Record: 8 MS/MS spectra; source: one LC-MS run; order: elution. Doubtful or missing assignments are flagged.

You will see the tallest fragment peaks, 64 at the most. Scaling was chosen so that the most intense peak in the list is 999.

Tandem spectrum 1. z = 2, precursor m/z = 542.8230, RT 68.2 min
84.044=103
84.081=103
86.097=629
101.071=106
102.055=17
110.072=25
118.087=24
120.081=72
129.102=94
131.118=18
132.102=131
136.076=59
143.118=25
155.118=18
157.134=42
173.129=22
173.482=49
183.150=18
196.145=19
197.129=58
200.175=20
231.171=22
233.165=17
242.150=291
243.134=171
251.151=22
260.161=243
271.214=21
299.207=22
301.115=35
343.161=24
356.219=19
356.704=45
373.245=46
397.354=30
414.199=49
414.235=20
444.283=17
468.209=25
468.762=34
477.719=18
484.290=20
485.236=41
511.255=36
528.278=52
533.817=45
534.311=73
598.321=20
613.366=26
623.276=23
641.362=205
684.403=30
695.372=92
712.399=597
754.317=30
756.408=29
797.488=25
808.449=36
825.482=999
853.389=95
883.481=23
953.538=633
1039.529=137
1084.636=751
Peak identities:
  84.04 imm(Q-NH3)
  84.08 imm(K-NH3)
  86.10 imm(L/I)
  101.07 imm(Q)
  132.10 y1
  200.18 a2
  242.15 y2-H2O
  243.13 y2-NH3
  260.16 y2
  271.21 a3
  299.21 b3
  301.12 internal ADN
  343.16 internal DNL
  356.22 y3-NH3
  356.70 b7 2+
  373.25 y3
  414.20 internal ADNL
  414.24 b4
  444.28 y4
  468.76 b9-NH3 2+
  511.26 b5-NH3
  528.28 b5
  533.82 parent-H2O 2+
  534.31 parent-NH3 2+
  613.37 a6
  641.36 b6
  684.40 a7
  695.37 b7-NH3
  712.40 b7
  797.49 a8
  808.45 b8-NH3
  825.48 b8
  953.54 b9
  1084.64 parent
Proposed peptides:
* KVADNLAIQL - secure, 98%
PTMs: none | Order taken from the database: K1-A3

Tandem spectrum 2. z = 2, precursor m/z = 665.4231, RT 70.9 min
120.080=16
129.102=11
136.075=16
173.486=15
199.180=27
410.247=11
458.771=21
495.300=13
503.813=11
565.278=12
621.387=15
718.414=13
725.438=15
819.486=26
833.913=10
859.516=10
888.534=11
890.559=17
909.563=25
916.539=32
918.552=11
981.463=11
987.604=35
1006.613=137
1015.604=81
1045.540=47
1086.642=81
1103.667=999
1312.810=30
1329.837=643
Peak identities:
  199.18 a2
  495.30 y11-NH3 2+
  503.81 y11 2+
  621.39 b13 2+
  725.44 y8
  909.56 y10
  1006.61 y11
  1086.64 y12-NH3
  1103.67 y12
  1329.84 parent
Proposed peptides:
* LLPPAIRGPGLGVA-(-0.98) - probable, 90%
PTMs: amidation on the C-terminus | Order taken from the database: A5-I6, R7-V13

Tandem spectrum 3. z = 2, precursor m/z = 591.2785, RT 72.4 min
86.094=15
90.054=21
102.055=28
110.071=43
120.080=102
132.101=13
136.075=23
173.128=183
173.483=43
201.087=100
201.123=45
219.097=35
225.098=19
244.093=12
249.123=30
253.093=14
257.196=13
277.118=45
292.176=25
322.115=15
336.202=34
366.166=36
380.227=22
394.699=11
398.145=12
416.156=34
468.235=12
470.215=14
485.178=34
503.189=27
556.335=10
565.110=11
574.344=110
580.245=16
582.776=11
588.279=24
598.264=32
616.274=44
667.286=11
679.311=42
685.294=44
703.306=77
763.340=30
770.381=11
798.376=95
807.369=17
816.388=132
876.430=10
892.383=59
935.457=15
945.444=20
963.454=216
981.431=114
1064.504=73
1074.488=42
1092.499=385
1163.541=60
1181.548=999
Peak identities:
  90.05 y1
  102.06 imm(E)
  110.07 imm(H)
  120.08 imm(F)
  136.08 imm(Y)
  173.13 a2
  201.09 y2-H2O
  201.12 b2
  219.10 y2
  225.10 internal HS
  249.12 internal FE-CO
  253.09 internal DH
  277.12 internal FE
  366.17 y3
  416.16 internal YDH
  503.19 internal YDHS
  588.28 a5
  598.26 b5-H2O
  616.27 b5
  685.29 b6-H2O
  703.31 b6
  798.38 b7-H2O
  816.39 b7
  935.46 a8
  945.44 b8-H2O
  963.45 b8
  981.43 y8
  1064.50 a9
  1074.49 b9-H2O
  1092.50 b9
  1181.55 parent
Proposed peptides:
* SIYDHSIFEA - secure, 98%
PTMs: none | Order taken from the database: S1-I2, Y3-H5

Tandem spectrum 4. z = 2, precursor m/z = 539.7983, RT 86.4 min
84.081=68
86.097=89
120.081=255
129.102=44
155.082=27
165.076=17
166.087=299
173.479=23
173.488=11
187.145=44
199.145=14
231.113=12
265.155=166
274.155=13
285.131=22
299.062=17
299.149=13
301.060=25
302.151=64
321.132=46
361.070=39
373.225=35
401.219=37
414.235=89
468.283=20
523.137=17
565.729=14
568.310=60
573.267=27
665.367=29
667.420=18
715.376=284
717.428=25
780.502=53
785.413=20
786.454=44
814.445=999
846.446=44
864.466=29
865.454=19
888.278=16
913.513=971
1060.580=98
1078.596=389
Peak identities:
  84.08 imm(K-NH3)
  86.10 imm(L/I)
  120.08 imm(F)
  155.08 internal PG
  166.09 y1
  199.15 internal VV
  265.16 y2
  302.15 internal PGF
  401.22 internal PGFV
  414.24 b4
  568.31 b6
  665.37 y6
  715.38 b7
  786.45 a8
  814.45 b8
  913.51 b9
  1078.60 parent
Proposed peptides:
* KLGDPGFVVF - probable, 90%
PTMs: none | Order taken from the database: K1-D4, P5-G6

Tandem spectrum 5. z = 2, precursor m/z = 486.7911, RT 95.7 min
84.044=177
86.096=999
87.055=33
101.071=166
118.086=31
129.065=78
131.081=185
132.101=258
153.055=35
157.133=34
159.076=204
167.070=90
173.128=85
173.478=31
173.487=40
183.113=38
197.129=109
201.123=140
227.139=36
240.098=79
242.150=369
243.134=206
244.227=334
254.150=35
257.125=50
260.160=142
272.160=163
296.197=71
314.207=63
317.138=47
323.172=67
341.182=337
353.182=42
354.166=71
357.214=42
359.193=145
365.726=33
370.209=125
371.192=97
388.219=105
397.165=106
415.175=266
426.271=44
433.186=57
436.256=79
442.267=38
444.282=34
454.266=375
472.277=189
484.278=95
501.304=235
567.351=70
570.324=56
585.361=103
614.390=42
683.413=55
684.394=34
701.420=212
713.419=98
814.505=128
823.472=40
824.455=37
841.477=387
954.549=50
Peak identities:
  84.04 imm(Q-NH3)
  86.10 imm(L/I)
  101.07 imm(Q)
  131.08 a2
  132.10 y1
  159.08 b2
  173.13 internal LS-CO
  183.11 internal LS-H2O
  201.12 internal LS
  242.15 y2-H2O
  243.13 y2-NH3
  254.15 b3-H2O
  257.13 internal QQ
  260.16 y2
  272.16 b3
  296.20 internal LSL-H2O
  314.21 internal LSL
  341.18 b4-H2O
  359.19 b4
  370.21 y3-H2O
  371.19 y3-NH3
  388.22 y3
  442.27 internal SLLQ
  444.28 a5
  454.27 b5-H2O
  472.28 b5
  484.28 y4-NH3
  501.30 y4
  567.35 b6-H2O
  585.36 b6
  614.39 y5
  683.41 y6-H2O
  684.39 y6-NH3
  701.42 y6
  713.42 b7
  814.51 y7
  823.47 b8-H2O
  824.46 b8-NH3
  841.48 b8
Proposed peptides:
* GTLSLLQQL - secure, 98%
PTMs: none | Order taken from the database: G1-T2

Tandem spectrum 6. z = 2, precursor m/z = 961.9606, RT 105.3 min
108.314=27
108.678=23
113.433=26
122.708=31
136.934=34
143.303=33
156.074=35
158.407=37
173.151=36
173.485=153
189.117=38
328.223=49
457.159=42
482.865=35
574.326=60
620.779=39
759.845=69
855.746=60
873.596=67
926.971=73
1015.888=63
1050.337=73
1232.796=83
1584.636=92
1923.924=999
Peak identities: none
Proposed peptides: unassigned

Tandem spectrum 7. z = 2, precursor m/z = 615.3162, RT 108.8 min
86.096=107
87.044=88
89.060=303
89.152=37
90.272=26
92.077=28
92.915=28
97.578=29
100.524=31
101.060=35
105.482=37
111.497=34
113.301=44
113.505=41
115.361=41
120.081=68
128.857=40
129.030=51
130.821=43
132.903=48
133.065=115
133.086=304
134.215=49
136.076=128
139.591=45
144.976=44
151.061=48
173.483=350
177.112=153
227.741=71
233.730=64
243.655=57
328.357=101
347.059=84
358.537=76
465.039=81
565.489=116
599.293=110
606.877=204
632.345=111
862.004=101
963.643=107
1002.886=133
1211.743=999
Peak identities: none
Proposed peptides: no confident match

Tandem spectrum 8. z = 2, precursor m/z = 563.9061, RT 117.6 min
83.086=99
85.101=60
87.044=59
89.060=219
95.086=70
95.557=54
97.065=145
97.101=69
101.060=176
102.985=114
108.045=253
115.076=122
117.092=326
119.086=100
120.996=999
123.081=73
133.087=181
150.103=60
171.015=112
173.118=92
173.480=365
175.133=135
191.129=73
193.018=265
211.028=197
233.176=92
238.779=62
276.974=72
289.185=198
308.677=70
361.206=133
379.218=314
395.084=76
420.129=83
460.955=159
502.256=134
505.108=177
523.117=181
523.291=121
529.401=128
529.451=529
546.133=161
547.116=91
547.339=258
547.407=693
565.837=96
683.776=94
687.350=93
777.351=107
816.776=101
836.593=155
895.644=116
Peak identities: none
Proposed peptides: unknown

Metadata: The material is from Homo sapiens. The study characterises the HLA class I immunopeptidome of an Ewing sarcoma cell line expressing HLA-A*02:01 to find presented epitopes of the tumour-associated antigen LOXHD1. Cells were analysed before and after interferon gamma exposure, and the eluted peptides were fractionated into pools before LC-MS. The sample: run type: fraction series; strain: SK-N-MC expressing HLA-A*02:01; material: cells; health: Ewing sarcoma; treatment: untreated; extract: HLA class I peptides (bb7.2 immunoprecipitation); fraction: 3. The samples were not digested with a protease. MS instrument: Orbitrap Fusion.